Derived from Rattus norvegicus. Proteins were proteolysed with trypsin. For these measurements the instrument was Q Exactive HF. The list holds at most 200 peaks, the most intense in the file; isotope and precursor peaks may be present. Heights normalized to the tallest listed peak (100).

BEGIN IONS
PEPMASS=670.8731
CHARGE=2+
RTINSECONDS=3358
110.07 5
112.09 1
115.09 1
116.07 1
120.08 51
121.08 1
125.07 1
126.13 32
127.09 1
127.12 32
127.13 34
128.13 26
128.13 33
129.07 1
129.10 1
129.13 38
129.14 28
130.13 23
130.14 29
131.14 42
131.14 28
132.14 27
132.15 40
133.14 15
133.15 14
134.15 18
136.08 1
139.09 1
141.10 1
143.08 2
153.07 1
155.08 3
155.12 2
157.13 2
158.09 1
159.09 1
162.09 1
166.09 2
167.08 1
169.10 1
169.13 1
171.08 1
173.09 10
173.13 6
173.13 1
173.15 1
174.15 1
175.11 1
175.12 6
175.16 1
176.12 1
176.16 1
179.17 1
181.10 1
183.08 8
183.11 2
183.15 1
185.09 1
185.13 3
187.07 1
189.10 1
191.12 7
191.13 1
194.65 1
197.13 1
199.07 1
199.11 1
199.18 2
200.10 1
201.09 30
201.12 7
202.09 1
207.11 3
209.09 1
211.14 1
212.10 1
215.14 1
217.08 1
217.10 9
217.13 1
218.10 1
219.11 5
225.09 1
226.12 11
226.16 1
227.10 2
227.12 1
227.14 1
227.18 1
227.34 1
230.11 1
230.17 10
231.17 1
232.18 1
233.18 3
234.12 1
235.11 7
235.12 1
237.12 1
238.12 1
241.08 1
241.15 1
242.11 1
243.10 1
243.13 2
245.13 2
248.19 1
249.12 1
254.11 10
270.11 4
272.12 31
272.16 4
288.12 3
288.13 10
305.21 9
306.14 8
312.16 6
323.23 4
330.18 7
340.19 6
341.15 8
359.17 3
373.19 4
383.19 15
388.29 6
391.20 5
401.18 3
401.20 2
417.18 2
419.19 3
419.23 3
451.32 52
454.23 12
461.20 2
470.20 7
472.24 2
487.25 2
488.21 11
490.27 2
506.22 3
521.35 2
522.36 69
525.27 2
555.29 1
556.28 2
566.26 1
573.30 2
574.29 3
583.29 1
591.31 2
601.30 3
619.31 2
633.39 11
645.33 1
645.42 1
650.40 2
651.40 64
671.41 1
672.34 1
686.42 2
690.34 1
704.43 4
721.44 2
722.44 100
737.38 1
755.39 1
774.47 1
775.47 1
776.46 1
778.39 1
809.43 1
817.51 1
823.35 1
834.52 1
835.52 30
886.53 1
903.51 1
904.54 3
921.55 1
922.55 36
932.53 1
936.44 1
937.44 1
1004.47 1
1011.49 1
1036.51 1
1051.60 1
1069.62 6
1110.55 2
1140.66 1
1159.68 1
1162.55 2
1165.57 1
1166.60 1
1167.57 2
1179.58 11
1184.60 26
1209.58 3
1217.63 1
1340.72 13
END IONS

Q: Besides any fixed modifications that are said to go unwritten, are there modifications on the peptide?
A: Yep: a TMTpro tag on K10.

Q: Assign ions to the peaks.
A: 115.09 (int AA-CO); 120.08 (F immonium); 121.08 (F immonium+i); 126.13 (reporter); 127.12 (reporter); 127.13 (reporter); 128.13 (reporter); 128.13 (reporter); 129.13 (reporter); 129.14 (reporter); 130.13 (reporter); 130.14 (reporter); 131.14 (reporter); 131.14 (reporter); 132.14 (reporter); 132.15 (reporter); 133.14 (reporter); 133.15 (reporter); 134.15 (reporter); 143.08 (int AA); 157.13 (int LA-CO); 173.09 (a2); 173.13 (int SL-CO); 183.08 (b2-H2O); 183.11 (int SL-H2O); 185.13 (int LA); 191.12 (int AF-CO); 201.09 (b2); 201.12 (int SL); 202.09 (b2+i); 207.11 (int FS-CO); 217.10 (int FS-H2O); 218.10 (int FS-H2O+i); 219.11 (int AF); 235.11 (int FS); 254.11 (b3-H2O); 272.12 (b3); 272.16 (int SLA); 288.13 (int AFS-H2O); 305.21 (intact tag); 306.14 (int AFS); 391.20 (a4); 401.18 (b4-H2O); 401.20 (int SLAE); 419.19 (b4); 419.23 (int AFSL); 451.32 (y1); 488.21 (b5-H2O); 506.22 (b5); 522.36 (y2); 591.31 (a6); 601.30 (b6-H2O); 619.31 (b6); 633.39 (y3-H2O); 651.40 (y3); 690.34 (b7); 704.43 (y4-H2O); 722.44 (y4); 817.51 (y5-H2O); 835.52 (y5); 904.54 (y6-H2O); 922.55 (y6); 1051.60 (y7-H2O); 1069.62 (y7); 1140.66 (y8)

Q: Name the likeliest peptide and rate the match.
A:
#1 EAAFSLAEAK(tmtpro), probability 99%

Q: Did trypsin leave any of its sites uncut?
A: None.